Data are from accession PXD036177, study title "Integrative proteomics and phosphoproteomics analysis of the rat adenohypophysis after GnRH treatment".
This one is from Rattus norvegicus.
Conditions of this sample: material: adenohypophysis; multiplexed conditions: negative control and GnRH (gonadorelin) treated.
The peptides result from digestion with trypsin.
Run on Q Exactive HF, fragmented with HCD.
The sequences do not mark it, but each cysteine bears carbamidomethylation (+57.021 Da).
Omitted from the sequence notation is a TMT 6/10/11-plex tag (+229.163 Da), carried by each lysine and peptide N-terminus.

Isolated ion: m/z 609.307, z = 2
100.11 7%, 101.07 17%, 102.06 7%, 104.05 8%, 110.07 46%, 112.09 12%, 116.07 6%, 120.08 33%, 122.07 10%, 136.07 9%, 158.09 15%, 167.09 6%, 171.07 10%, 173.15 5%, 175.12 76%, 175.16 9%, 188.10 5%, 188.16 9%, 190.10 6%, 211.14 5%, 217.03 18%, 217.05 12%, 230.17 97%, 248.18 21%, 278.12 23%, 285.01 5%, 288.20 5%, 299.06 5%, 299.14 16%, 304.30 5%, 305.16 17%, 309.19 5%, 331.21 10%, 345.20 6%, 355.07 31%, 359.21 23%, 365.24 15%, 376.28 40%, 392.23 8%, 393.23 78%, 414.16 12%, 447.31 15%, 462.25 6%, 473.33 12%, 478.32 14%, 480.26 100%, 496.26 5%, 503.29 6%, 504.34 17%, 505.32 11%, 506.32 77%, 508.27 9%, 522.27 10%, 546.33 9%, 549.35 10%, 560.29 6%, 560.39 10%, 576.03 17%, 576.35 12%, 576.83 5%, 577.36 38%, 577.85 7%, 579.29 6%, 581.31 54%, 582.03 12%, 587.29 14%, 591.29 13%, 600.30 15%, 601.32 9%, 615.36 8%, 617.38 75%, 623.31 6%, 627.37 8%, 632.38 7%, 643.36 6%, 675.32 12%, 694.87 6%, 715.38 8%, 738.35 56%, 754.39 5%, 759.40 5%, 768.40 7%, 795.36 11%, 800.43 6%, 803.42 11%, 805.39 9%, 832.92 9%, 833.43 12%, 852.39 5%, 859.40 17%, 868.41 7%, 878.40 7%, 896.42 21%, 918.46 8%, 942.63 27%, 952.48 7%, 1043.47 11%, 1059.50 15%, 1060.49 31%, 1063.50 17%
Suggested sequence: EYTDGTFR
P(correct): 0.99
Chemical formula: C51[13C]4H81N12[15N]O18; Monoisotopic mass: 1216.5927 Da; Intensity explained: 33%; Backbone bonds with an ion: 7 of 7; Protein match: Hephaestin (Heph, Q920H8); Organism: Rattus norvegicus; Observed mass: 1216.599 Da; Residues whose order the peaks leave open: none
Peak labels: 102.06 [Imm-E]; 112.09 [Imm-R-NH3]; 120.08 [Imm-F]; 136.07 [Imm-Y]; 158.09 [y1-NH3]; 175.12 [y1]; 230.17 [whole tag]; 305.16 [y2-NH3]; 331.21 [a1]; 359.21 [b1]; 462.25 [y4-H2O]; 480.26 [y4]; 522.27 [b2]; 600.30 [prec-H2O++]; 623.31 [b3]; 738.35 [b4]; 795.36 [b5]; 859.40 [y7]; 878.40 [b6-H2O]; 896.42 [b6]; 1043.47 [b7]